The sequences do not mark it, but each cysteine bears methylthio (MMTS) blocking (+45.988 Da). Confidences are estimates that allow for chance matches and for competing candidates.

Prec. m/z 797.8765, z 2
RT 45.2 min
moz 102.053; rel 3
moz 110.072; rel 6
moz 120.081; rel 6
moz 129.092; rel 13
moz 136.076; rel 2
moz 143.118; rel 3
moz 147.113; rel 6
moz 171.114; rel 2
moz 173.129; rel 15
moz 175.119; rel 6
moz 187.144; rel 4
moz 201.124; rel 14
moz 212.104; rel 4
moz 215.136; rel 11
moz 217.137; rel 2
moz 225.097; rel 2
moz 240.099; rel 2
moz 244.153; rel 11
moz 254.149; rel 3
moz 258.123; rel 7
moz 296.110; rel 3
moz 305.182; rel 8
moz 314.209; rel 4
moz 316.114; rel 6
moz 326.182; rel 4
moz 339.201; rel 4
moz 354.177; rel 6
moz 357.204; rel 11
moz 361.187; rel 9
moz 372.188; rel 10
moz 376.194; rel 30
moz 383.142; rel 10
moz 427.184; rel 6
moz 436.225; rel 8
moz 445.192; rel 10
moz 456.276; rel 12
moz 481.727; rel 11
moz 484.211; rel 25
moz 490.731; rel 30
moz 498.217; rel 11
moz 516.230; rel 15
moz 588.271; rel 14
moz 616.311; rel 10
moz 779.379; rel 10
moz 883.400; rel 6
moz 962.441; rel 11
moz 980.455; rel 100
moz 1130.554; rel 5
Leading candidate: SIEDAVPGHTPN[+0.9840]GGSR
Estimated confidence: 98%
Mods: deamidation on N12; Chemical formula: C65H103N21O26; Theoretical neutral mass: 1593.7383 Da; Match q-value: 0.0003; Neutral mass: 1593.738 Da; Order taken from the database: S1-I2, E3-D4, G8-T10, P11-N12, G13-S15
Marked peaks:
- 110.072: Imm-H
- 143.118: int(AV-CO)
- 171.114: int(AV)
- 173.129: a2
- 175.119: y1
- 201.124: b2
- 254.149: int(VPG)
- 316.114: int(EDA)
- 376.194: y4
- 427.184: b4-H2O
- 445.192: b4
- 481.727: y10-H2O^2
- 490.731: y10^2
- 498.217: b5-H2O
- 516.230: b5
- 588.271: y6
- 883.400: y9
- 962.441: y10-H2O
- 980.455: y10

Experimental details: Origin (species): Gallus gallus. The sample: strain: specific-pathogen-free White Leghorn; material: spleen; time: 4 days post-infection. Protease for the digest: trypsin. The instrument in this experiment was Q Exactive.